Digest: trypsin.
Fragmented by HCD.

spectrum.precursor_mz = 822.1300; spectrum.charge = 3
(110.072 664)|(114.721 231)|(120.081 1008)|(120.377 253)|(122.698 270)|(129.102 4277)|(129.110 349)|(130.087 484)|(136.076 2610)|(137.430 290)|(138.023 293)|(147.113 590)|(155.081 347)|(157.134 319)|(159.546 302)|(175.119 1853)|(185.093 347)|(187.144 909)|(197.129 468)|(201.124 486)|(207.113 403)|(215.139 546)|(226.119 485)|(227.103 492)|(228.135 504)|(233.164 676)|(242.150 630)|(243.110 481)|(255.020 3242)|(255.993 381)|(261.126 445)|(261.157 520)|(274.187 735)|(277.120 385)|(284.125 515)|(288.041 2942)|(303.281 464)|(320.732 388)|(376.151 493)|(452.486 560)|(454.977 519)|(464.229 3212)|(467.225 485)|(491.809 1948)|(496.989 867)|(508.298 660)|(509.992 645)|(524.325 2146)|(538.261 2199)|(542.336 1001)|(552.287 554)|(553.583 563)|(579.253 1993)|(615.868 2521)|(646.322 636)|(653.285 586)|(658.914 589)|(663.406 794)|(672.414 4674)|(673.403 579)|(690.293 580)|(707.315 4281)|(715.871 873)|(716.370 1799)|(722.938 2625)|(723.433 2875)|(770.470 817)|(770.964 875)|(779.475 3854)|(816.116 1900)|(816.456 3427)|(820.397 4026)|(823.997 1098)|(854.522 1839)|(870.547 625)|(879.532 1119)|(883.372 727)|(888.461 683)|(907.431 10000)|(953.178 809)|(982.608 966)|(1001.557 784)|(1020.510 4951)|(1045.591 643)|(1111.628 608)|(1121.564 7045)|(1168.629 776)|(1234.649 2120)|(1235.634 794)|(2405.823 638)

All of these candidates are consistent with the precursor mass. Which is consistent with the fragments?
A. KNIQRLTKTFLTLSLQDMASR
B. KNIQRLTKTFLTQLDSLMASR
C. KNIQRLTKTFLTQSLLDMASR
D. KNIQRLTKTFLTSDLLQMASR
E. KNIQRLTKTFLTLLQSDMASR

Option A, KNIQRLTKTFLTLSLQDMASR. Matched b and y ions per candidate: 20 for A, 14 for B, 15 for C, 14 for D and 17 for E.

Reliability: 99%
Annotated peaks: imm F = 120.081, y(1) = 175.119, int LT-CO = 187.144, int LT-H2O = 197.129, int LS = 201.124, int LT = 215.139, b(2)-NH3 = 226.119, int NI = 228.135, int FL-CO = 233.164, int IQ = 242.150, int FL = 261.157, y(4) = 464.229, b(8) 2+ = 491.809, b(9) 2+ = 542.336, y(10)-H2O 2+ = 552.287, y(5) = 579.253, b(10) 2+ = 615.868, b(11)-H2O 2+ = 663.406, b(11) 2+ = 672.414, y(6)-NH3 = 690.293, y(6) = 707.315, b(12) 2+ = 722.938, b(12) 2+ M+1 = 723.433, b(13)-H2O 2+ = 770.470, b(13)-NH3 2+ = 770.964, b(13) 2+ = 779.475, prec-H2O 3+ = 816.116, prec-NH3 3+ = 816.456, y(7) = 820.397, b(7) = 854.522, b(15) 2+ = 879.532, y(8) = 907.431, b(8) = 982.608, y(9) = 1020.510, y(19) 2+ = 1111.628, y(10) = 1121.564, y(20) 2+ = 1168.629, y(11) = 1234.649